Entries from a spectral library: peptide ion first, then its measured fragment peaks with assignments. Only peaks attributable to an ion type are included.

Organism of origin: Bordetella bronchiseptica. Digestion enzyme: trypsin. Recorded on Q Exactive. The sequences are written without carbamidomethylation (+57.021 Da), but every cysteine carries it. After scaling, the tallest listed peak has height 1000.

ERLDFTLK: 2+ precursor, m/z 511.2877
101.108 : 45 immonium K
102.056 : 60 a1
120.081 : 369 immonium F
129.103 : 838 y1-H2O
130.087 : 1000 y1-NH3
147.113 : 946 y1
260.198 : 230 y2
269.124 : 157 b2-NH3
286.151 : 113 b2
496.253 : 68 b4-H2O
497.241 : 47 b4-NH3
508.316 : 63 y4
514.262 : 792 b4
532.286 : 38 internal-RLDF
661.332 : 387 b5
734.385 : 273 a6
736.418 : 52 y6
744.370 : 401 b6-H2O
762.381 : 550 b6
847.470 : 370 a7
857.451 : 53 b7-H2O
875.457 : 144 b7
Posterior probability: 99%

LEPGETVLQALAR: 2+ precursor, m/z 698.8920
102.056 : 189 immonium E
127.087 : 205 internal-PG-CO
155.081 : 698 internal-PG
173.128 : 126 internal-TV-CO
175.119 : 386 y1
183.113 : 194 internal-TV-H2O
187.071 : 105 internal-GE
201.123 : 152 internal-TV
215.139 : 691 a2
243.133 : 244 b2
246.155 : 134 y2
284.124 : 745 internal-EPG
359.238 : 109 y3
385.171 : 302 internal-PGET
430.278 : 274 y4
484.241 : 91 internal-PGETV
558.336 : 500 y5
577.830 : 147 y11^2
671.419 : 1000 y6
770.487 : 489 y7
871.533 : 593 y8
1000.576 : 275 y9
1057.600 : 693 y10
1154.653 : 648 y11
Posterior probability: 99%

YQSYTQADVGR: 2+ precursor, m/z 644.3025
101.072 : 30 immonium Q
136.076 : 1000 immonium Y
158.093 : 21 y1-NH3
175.119 : 60 y1
198.087 : 20 internal-QS-H2O
215.115 : 17 y2-NH3
216.098 : 15 internal-QS
223.108 : 39 internal-SY-CO
230.114 : 32 internal-TQ
232.141 : 49 y2
251.103 : 19 internal-SY
264.135 : 18 a2
275.103 : 91 b2-NH3
292.129 : 175 b2
315.130 : 13 internal-QAD
331.209 : 240 y3
361.152 : 47 b3-H2O
362.137 : 14 b3-NH3
379.162 : 53 b3
416.176 : 19 internal-TQAD
446.236 : 48 y4
517.274 : 71 y5
553.768 : 16 y10-H2O^2
628.305 : 20 y6-NH3
746.380 : 157 y7
909.443 : 97 y8
978.461 : 29 y9-H2O
996.475 : 431 y9
1107.511 : 48 y10-NH3
Posterior probability: 99%